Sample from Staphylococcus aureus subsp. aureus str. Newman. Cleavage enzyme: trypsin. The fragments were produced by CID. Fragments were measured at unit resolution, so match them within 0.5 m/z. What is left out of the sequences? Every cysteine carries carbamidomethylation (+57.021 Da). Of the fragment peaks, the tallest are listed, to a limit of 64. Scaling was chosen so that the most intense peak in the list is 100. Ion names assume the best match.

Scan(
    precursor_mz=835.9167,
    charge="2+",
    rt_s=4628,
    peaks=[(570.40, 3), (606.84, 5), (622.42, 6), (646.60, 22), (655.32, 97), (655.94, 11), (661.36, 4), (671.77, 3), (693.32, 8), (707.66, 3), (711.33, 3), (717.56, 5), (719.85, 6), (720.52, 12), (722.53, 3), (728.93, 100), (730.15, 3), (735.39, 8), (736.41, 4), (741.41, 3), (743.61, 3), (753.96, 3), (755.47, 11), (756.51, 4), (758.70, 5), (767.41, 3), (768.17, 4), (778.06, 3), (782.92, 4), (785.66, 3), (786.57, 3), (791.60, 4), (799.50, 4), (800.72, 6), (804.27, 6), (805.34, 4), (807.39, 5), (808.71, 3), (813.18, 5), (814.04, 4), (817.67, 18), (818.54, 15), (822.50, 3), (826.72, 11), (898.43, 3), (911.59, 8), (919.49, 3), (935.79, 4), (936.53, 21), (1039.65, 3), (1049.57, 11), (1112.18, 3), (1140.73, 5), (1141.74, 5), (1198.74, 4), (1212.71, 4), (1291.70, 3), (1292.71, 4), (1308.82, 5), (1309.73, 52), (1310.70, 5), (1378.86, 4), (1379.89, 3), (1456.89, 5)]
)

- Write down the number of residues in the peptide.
  Residues: 14.

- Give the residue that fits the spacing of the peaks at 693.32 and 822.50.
  For a gap of 129.18, the match is glutamate (E), with residue mass 129.04.

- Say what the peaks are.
  693.32  y6
822.50  y7
936.53  y8
1212.71  y10
606.84  y10++
1309.73  y11
655.32  y11++
728.93  y12++
735.39  b6
919.49  y8-NH3
1291.70  y11-H2O
1292.71  y11-NH3
646.60  y11-H2O++
717.56  b6-H2O
1049.57  y9 or b9
826.72  p-H2O++
736.41  b6 M+1
1310.70  y11 M+1

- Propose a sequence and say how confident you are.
  TLFPYINEASENHK[+8.0142] (confident)

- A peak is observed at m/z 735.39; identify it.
  The peak at m/z 735.39 is b6: the first 6 residues (TLFPYI), charge 1+.

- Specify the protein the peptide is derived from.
  GTPase Der (der, A6QH24), residues 338 to 351.

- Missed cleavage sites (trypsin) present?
  None present.

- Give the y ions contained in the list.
  y6, y7, y8, y10, y11 and y12.